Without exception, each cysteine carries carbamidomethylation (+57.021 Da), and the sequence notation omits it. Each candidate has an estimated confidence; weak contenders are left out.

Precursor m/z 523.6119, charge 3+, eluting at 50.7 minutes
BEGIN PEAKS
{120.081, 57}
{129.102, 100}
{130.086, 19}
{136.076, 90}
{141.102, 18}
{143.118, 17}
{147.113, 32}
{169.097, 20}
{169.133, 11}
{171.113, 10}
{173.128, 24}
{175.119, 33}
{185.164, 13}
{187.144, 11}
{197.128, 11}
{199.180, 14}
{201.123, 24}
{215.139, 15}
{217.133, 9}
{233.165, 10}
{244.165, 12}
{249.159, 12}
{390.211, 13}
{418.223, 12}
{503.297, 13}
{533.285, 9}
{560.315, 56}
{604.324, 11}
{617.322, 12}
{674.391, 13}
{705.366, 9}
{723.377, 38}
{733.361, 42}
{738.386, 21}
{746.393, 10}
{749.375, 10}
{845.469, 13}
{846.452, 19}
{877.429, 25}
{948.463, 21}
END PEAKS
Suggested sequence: GHPVAAAELYGLSQR
Probability correct: 0.99
Elemental formula: C69H109N21O21 | Calculated monoisotopic mass: 1567.8107 Da | Order not shown by the fragments: G1-A6, S13-Q14
Peak identities: 175.119 (y1), 390.211 (y3), 503.297 (y4), 560.315 (y5), 723.377 (y6), 533.285 (b6), 604.324 (b7), 733.361 (b8), 846.452 (b9), 705.366 (y6-H2O), 136.076 (Imm-Y)

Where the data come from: Peptides were produced with trypsin as the protease. The experiment used HCD for fragmentation.